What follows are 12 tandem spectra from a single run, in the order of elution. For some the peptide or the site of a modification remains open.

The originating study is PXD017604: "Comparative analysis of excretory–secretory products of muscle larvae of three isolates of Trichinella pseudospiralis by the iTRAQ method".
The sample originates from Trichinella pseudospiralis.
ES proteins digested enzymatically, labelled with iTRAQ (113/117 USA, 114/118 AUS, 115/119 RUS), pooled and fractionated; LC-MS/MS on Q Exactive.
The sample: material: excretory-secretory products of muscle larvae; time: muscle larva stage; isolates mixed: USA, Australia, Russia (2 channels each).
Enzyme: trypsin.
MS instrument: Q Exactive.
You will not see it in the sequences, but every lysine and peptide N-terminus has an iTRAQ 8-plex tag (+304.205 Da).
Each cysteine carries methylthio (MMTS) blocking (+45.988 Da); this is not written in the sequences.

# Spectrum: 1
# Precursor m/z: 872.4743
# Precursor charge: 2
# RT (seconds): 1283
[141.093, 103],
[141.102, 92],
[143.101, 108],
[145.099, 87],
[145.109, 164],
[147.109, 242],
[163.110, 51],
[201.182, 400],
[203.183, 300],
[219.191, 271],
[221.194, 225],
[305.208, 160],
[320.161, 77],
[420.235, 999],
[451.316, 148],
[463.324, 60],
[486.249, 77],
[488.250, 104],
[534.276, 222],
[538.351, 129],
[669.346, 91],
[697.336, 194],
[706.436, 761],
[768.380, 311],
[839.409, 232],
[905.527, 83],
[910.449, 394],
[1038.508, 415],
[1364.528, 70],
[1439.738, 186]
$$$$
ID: N[Deamidated]NYAAAQPASK
Confidence in the match: 98%
Calculated mass: 1742.9413 Da
Share of listed intensity explained: 61%
Fragment assignments: y1+ 451.316 | y2+ 538.351 | y4+ 706.436 | y6+ 905.527 | b1+ 420.235 | b2+ 534.276 | b3+ 697.336 | b4+ 768.380 | b5+ 839.409 | b6+ 910.449 | b7+ 1038.508 | a3+ 669.346 | cleaved tag 305.208

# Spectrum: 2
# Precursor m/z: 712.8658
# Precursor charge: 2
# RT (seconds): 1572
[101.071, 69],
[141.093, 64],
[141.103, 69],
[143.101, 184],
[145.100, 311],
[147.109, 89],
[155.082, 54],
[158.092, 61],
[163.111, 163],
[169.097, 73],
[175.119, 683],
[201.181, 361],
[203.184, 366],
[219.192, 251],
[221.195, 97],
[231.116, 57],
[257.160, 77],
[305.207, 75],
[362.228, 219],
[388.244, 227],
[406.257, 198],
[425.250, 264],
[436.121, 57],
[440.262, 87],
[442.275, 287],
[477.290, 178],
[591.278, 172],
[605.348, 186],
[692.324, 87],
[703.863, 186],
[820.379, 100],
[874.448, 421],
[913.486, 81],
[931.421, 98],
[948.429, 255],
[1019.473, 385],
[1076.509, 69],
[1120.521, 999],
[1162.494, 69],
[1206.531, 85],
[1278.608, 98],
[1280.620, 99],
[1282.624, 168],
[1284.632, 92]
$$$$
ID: TAQQTCPAVR
Confidence in the match: 99%
Calculated mass: 1423.7219 Da
Share of listed intensity explained: 40%
Source protein: GLIPR1-like protein 1 (GLIPR1L1, A0A0V1ECP8)
Fragment assignments: y1+ 175.119 | y4+ 442.275 | y5+ 591.278 | y6+ 692.324 | y7+ 820.379 | y8+ 948.429 | y9+ 1019.473 | b1+ 406.257 | b2+ 477.290 | b3+ 605.348 | y1-NH3+ 158.092 | y2-NH3+ 257.160 | y4-NH3+ 425.250 | y8-NH3+ 931.421 | precursor-H2O++ 703.863 | imm. Q 101.071

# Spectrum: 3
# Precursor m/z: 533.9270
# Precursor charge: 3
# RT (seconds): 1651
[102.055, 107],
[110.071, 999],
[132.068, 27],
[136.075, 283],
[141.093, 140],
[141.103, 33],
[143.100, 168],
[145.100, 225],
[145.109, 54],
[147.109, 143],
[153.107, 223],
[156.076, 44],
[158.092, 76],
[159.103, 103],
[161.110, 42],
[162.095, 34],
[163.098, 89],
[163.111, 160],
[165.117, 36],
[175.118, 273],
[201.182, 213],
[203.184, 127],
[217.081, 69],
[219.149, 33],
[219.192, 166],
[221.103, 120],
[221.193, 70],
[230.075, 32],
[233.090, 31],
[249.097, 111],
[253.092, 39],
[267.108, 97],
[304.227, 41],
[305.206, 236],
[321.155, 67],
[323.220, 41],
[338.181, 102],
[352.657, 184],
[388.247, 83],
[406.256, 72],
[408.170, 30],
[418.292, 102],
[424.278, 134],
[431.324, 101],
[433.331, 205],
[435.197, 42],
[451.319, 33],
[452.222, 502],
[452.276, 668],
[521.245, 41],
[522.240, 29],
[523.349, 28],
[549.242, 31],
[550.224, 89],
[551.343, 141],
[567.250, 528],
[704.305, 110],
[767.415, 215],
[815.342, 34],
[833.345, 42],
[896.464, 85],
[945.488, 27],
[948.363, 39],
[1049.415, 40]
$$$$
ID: FVTDEHN[Deamidated]NYR
Confidence in the match: 99%
Calculated mass: 1598.7632 Da
Share of listed intensity explained: 61%
Source protein: GLIPR1-like protein 1 (GLIPR1L1, A0A0V1ECP8)
Fragment assignments: y1+ 175.118 | y2+ 338.181 | y3+ 452.222 | y4+ 567.250 | y5+ 704.305 | y5++ 352.657 | y6+ 833.345 | y7+ 948.363 | y8+ 1049.415 | b1+ 452.276 | b2+ 551.343 | b4+ 767.415 | b5+ 896.464 | y1-NH3+ 158.092 | y2-NH3+ 321.155 | y3-NH3+ 435.197 | y4-NH3+ 550.224 | y6-H2O+ 815.342 | y6-H2O++ 408.170 | a1+ 424.278 | a2+ 523.349 | internal-TD 217.081 | internal-N[Deamidated]N 230.075 | internal-EH-H2O 249.097 | internal-HN[Deamidated] 253.092 | internal-EH 267.108 | imm. E 102.055 | imm. H 110.071 | imm. Y 136.075

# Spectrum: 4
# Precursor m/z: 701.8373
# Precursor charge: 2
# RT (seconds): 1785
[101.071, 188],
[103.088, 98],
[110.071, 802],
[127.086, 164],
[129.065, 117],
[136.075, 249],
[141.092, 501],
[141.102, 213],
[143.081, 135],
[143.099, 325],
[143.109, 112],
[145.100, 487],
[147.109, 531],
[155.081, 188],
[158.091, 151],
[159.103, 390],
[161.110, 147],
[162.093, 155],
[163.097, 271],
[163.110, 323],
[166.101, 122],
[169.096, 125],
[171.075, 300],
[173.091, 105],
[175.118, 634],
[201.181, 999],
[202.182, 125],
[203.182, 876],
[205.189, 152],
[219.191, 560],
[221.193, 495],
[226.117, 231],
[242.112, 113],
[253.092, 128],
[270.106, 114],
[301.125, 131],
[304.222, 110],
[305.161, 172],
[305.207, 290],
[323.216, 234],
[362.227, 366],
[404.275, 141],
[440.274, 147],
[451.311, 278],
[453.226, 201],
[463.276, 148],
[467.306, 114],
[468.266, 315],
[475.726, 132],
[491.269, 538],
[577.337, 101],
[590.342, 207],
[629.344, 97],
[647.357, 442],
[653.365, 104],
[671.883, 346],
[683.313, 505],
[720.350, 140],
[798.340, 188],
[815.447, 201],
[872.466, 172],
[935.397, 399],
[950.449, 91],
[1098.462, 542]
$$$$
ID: YHN[Deamidated]TEMFR
Confidence in the match: 99%
Calculated mass: 1401.6654 Da
Share of listed intensity explained: 22%
Fragment assignments: y1+ 175.118 | y3+ 453.226 | y5+ 683.313 | y6+ 798.340 | y7+ 935.397 | b3+ 720.350 | b5+ 950.449 | b5++ 475.726 | y1-NH3+ 158.091 | y2-NH3+ 305.161 | a1+ 440.274 | a2+ 577.337 | imm. H 110.071 | imm. Y 136.075

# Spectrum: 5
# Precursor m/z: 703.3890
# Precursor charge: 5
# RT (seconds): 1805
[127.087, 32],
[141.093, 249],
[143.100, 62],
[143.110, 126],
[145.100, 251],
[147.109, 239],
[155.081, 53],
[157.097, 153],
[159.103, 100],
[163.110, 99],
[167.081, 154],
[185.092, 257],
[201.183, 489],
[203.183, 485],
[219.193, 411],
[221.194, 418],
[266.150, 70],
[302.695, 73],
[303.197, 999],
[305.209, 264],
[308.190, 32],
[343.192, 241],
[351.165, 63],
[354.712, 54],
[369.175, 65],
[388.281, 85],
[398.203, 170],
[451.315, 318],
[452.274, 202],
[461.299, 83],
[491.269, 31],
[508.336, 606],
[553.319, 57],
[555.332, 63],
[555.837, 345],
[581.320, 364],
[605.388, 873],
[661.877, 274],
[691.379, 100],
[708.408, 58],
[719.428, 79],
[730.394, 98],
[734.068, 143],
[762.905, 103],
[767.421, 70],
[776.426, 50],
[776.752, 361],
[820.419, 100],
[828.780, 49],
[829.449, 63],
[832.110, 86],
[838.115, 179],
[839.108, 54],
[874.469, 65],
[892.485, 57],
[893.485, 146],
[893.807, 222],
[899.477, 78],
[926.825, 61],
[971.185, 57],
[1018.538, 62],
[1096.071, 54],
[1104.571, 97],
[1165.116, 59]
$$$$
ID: FEPKPN[Deamidated]SNDKQQPSPSVNPGK
Confidence in the match: 80%
Competing matches: FEPKPNSN[Deamidated]DKQQPSPSVNPGK 5%
Source protein: Chymotrypsin-like elastase family member 1 (CELA1, A0A0V1G1I2)
Fragment assignments (best match): y1+ 451.315 | y2+ 508.336 | y3+ 605.388 | y3++ 303.197 | y4+ 719.428 | b1+ 452.274 | b2+ 581.320 | b4++ 555.837 | b6++ 661.877 | b12+++ 776.426 | a2+ 553.319 | internal-PSPS 369.175 | internal-PSVN 398.203 | cleaved tag 305.209

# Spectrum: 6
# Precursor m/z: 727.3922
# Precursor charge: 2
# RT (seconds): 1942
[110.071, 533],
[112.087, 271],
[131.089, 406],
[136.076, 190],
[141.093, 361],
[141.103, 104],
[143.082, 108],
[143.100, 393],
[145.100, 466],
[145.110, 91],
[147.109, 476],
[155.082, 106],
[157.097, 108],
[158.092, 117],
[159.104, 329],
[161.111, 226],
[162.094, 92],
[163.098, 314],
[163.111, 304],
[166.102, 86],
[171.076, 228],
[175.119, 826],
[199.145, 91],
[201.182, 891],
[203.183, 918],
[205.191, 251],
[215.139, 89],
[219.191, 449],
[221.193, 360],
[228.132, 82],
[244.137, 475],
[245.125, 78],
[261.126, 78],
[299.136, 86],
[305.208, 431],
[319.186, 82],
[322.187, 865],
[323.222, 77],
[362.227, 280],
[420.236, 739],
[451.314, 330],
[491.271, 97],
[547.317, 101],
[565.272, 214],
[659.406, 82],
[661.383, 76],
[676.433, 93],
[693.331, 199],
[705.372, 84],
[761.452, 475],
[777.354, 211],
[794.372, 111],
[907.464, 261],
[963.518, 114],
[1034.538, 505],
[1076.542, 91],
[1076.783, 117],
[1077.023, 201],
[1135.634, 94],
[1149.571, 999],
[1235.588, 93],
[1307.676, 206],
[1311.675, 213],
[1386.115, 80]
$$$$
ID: N[Deamidated]ASDTILTASR
Confidence in the match: 99%
Calculated mass: 1452.7727 Da
Share of listed intensity explained: 34%
Fragment assignments: y1+ 175.119 | y5+ 547.317 | y7+ 761.452 | y9+ 963.518 | y10+ 1034.538 | b1+ 420.236 | b2+ 491.271 | b4+ 693.331 | b5+ 794.372 | b6+ 907.464 | y1-NH3+ 158.092 | y2-H2O+ 244.137 | y2-NH3+ 245.125 | y6-NH3++ 322.187 | b5-NH3+ 777.354 | imm. R-NH3 112.087 | cleaved tag 305.208

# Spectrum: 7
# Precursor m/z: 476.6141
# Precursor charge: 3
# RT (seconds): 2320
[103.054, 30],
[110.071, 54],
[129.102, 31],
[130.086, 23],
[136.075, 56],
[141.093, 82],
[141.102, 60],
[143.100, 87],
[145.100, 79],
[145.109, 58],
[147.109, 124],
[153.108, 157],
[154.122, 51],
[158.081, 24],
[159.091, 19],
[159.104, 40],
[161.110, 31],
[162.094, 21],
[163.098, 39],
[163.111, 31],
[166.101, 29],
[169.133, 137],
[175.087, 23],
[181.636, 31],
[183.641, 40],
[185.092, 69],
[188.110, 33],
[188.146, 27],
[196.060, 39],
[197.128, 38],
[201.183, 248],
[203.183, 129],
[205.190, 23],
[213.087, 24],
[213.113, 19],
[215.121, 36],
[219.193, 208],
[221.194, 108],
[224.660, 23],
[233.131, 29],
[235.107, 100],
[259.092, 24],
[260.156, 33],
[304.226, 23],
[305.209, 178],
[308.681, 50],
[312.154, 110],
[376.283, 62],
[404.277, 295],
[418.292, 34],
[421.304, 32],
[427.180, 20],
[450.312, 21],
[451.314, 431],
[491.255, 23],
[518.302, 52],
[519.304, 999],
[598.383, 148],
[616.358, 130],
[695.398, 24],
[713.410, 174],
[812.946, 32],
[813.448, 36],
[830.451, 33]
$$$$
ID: VDPVN[Deamidated]FK
Confidence in the match: 99%
Calculated mass: 1426.8281 Da
Share of listed intensity explained: 52%
Source protein: Hemoglobin subunit alpha (HBA, P01966)
Fragment assignments: y1+ 451.314 | y2+ 598.383 | y3+ 713.410 | b1+ 404.277 | b2+ 519.304 | b3+ 616.358 | b5+ 830.451 | y3-H2O+ 695.398 | a1+ 376.283 | internal-PV-CO 169.133 | internal-DP-CO 185.092 | internal-PV 197.128 | internal-DP 213.087 | internal-DPV 312.154 | internal-DPVN[Deamidated] 427.180 | cleaved tag 305.209

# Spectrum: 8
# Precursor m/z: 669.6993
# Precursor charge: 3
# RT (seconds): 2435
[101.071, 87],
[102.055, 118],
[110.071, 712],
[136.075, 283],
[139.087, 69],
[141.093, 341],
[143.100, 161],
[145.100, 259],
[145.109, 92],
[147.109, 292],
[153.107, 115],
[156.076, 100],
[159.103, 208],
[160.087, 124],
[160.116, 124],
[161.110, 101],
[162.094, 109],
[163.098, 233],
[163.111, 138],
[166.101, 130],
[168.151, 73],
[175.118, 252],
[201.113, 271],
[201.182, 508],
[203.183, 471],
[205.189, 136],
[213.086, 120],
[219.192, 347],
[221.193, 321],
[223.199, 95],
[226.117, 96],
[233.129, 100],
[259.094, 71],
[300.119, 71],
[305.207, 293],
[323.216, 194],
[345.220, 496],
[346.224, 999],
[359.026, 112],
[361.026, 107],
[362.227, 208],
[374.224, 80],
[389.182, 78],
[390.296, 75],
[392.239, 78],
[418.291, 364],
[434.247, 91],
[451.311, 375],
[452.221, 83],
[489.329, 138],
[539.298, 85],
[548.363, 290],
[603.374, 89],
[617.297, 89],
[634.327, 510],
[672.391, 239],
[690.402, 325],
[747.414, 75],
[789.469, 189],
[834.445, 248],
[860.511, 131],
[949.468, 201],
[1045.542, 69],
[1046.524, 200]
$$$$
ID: IAGGSVATPN[Deamidated]SIPYQAR
Confidence in the match: 90%
Calculated mass: 2006.0740 Da
Share of listed intensity explained: 28%
Source protein: Chymotrypsin-like elastase family member 1 (CELA1, A0A0V1G1I2)
Fragment assignments: y1+ 175.118 | y5+ 634.327 | y6+ 747.414 | y7+ 834.445 | y8+ 949.468 | y9+ 1046.524 | b1+ 418.291 | b2+ 489.329 | b4+ 603.374 | b5+ 690.402 | b6+ 789.469 | b7+ 860.511 | y5-NH3+ 617.297 | b5-H2O+ 672.391 | a1+ 390.296 | internal-PN[Deamidated]S 300.119 | internal-PYQ 389.182 | imm. Q 101.071 | imm. Y 136.075

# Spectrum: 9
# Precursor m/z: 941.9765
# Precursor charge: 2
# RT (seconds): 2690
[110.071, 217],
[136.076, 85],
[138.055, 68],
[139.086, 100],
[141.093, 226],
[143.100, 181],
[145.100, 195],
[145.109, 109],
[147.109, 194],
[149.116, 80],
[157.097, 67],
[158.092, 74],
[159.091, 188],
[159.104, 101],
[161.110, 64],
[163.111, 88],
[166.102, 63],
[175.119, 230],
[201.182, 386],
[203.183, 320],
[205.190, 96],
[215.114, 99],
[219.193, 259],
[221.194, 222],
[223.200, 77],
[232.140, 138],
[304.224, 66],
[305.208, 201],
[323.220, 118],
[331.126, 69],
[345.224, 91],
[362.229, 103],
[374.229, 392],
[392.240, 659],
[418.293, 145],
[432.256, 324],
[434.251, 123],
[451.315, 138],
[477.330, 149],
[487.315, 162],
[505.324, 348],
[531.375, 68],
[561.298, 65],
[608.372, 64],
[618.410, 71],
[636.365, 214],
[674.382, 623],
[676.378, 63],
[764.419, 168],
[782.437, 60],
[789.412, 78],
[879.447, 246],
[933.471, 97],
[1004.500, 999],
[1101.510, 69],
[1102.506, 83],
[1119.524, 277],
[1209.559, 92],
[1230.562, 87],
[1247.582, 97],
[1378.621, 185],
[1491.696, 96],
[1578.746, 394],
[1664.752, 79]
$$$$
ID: SIMQN[Deamidated]SQN[Deamidated]LESIGR
Confidence in the match: 99%
Calculated mass: 1881.9409 Da
Share of listed intensity explained: 52%
Source protein: Tissue-type plasminogen activator (Plat, A0A0V1JRY1)
Fragment assignments: y1+ 175.119 | y2+ 232.140 | y3+ 345.224 | y4+ 432.256 | y5+ 561.298 | y6+ 674.382 | y7+ 789.412 | y9+ 1004.500 | y10+ 1119.524 | y11+ 1247.582 | y12+ 1378.621 | y13+ 1491.696 | b1+ 392.240 | b2+ 505.324 | b3+ 636.365 | b4+ 764.419 | b5+ 879.447 | b8+ 1209.559 | y1-NH3+ 158.092 | y2-NH3+ 215.114 | y10-H2O+ 1101.510 | y10-NH3+ 1102.506 | y11-NH3+ 1230.562 | b2-H2O+ 487.315 | a2+ 477.330 | a3+ 608.372 | precursor-NH3++ 933.471 | internal-QN[Deamidated]S 331.126

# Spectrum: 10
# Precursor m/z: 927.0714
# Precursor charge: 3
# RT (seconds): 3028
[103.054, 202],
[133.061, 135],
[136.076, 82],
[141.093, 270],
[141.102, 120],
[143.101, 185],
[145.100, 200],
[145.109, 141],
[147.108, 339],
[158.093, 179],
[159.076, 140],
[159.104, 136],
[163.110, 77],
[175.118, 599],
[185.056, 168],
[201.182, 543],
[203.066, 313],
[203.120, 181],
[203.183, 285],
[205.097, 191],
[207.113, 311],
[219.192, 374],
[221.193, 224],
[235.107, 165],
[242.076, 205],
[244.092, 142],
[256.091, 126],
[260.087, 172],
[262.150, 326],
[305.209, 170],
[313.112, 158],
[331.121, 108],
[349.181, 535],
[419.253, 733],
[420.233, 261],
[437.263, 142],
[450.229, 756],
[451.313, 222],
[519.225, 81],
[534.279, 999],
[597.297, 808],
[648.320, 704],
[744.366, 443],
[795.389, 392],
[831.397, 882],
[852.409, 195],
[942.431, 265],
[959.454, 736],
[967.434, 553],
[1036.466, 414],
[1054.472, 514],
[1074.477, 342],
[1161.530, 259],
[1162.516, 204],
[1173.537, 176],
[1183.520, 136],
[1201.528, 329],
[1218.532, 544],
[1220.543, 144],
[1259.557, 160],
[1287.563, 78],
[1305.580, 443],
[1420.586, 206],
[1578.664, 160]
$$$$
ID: NN[Deamidated]NFGDSFGTDSGSDQSFFTSSR
Confidence in the match: 75%
Competing matches: N[Deamidated]NNFGDSFGTDSGSDQSFFTSSR 20%
Source protein: GLIPR1-like protein 1 (GLIPR1L1, A0A0V1ECP8)
Fragment assignments (best match): y1+ 175.118 | y2+ 262.150 | y3+ 349.181 | y4+ 450.229 | y5+ 597.297 | y6+ 744.366 | y7+ 831.397 | y8+ 959.454 | y9+ 1074.477 | y10+ 1161.530 | y11+ 1218.532 | y12+ 1305.580 | y13+ 1420.586 | y15+ 1578.664 | b1+ 419.253 | b2+ 534.279 | b3+ 648.320 | b4+ 795.389 | b5+ 852.409 | b6+ 967.434 | b7+ 1054.472 | b8+ 1201.528 | y1-NH3+ 158.093 | y8-NH3+ 942.431 | y12-H2O+ 1287.563 | b7-H2O+ 1036.466 | b8-H2O+ 1183.520 | a8+ 1173.537 | internal-GT 159.076 | internal-DS-H2O 185.056 | internal-DS 203.066 | internal-FG 205.097 | internal-SF-CO 207.113 | internal-SF 235.107 | internal-GDS-H2O 242.076 | internal-DQ 244.092 | internal-GDS 260.087 | internal-SDQ-H2O 313.112 | internal-SDQ 331.121 | cleaved tag 305.209

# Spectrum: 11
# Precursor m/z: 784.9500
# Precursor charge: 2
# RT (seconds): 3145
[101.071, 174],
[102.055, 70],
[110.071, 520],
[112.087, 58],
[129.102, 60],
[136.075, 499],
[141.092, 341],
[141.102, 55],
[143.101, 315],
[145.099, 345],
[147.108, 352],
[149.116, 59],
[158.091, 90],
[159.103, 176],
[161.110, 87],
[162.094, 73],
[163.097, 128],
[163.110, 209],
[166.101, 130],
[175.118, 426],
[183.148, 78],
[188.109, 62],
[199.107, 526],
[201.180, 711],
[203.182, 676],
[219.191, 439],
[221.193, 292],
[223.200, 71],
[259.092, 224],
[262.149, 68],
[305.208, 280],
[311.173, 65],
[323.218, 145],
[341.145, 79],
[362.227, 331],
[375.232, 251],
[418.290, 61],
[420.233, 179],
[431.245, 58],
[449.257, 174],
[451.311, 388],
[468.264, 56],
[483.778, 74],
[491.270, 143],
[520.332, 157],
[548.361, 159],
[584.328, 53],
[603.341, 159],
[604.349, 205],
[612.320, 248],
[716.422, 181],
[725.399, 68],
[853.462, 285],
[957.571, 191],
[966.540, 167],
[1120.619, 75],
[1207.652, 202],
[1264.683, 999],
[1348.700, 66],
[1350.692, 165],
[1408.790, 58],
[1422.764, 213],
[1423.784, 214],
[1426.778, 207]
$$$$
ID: GSYLQLVEISR
Confidence in the match: 99%
Calculated mass: 1567.8877 Da
Share of listed intensity explained: 30%
Source protein: Alpha-2-HS-glycoprotein (AHSG, P12763)
Fragment assignments: y1+ 175.118 | y2+ 262.149 | y3+ 375.232 | y5+ 603.341 | y6+ 716.422 | y8+ 957.571 | y9+ 1120.619 | y10+ 1207.652 | b1+ 362.227 | b2+ 449.257 | b3+ 612.320 | b4+ 725.399 | b5+ 853.462 | b6+ 966.540 | y1-NH3+ 158.091 | b2-H2O+ 431.245 | a3+ 584.328 | imm. Q 101.071 | imm. E 102.055 | imm. R-NH3 112.087 | imm. Y 136.075 | cleaved tag 305.208

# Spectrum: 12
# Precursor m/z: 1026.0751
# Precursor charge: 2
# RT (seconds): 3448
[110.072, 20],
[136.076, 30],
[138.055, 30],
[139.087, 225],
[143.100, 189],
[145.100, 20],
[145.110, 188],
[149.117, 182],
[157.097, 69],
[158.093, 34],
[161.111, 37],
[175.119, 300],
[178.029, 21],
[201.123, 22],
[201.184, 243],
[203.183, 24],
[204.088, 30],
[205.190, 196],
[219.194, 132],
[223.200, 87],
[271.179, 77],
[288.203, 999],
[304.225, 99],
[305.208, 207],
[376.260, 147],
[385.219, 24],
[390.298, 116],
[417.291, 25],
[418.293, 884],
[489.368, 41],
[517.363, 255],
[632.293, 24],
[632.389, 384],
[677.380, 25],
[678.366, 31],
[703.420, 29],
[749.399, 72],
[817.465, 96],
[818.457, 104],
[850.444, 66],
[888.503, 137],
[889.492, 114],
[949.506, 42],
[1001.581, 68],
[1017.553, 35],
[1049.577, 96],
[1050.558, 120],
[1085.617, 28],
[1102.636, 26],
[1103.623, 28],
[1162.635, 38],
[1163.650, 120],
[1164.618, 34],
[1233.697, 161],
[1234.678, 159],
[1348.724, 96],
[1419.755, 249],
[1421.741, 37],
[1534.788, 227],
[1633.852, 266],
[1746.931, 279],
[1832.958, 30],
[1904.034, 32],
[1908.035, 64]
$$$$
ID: none found